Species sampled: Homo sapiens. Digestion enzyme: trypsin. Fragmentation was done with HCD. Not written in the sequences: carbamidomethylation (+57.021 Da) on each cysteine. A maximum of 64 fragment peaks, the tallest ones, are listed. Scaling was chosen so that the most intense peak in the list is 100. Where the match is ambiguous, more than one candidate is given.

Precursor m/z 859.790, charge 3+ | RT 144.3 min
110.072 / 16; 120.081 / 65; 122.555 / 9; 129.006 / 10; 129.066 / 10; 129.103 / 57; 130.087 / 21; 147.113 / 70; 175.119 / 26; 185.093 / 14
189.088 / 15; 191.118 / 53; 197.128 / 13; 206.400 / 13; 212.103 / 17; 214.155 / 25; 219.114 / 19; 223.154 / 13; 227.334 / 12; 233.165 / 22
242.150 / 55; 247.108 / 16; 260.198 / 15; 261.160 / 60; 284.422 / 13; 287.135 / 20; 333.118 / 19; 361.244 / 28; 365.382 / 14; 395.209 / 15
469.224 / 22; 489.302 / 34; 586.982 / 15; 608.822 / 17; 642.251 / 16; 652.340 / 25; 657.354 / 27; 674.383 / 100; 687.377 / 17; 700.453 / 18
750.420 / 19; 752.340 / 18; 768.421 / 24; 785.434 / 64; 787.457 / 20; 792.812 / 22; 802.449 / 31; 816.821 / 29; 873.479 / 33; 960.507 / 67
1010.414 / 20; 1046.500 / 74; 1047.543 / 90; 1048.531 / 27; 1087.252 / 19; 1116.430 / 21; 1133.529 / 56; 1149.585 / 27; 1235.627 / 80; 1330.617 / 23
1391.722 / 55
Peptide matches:
1. QLTTGSVVQGTLGVSTSSAQGQQTLK at M+1 | highly likely, 90%
PTMs: none
Chemical formula: C107H186N32O41
Theoretical neutral mass: 2575.3453 Da
Explained intensity: 46%
From protein: YEATS domain-containing protein 2 (YEATS2, Q9ULM3)
Organism: Homo sapiens
Order not fixed by the main ion series: Q1-L2, T3-L12, G13-V14, S15-T16, G21-Q22
Fragment annotation: 674.383 -> y6 | 1047.543 -> y10 | 1235.627 -> y12 | 147.113 -> y1 | 960.507 -> y9 | 129.103 -> y1-H2O | 242.150 -> b2 | 1391.722 -> y14 | 489.302 -> y4 | 873.479 -> y8 | 802.449 -> y7 | 361.244 -> y3 | 657.354 -> y6-NH3 | 214.155 -> a2 | 768.421 -> b8-H2O | 130.087 -> y1-NH3 | 287.135 -> int(QGT) | 260.198 -> y2 | 189.088 -> int(ST)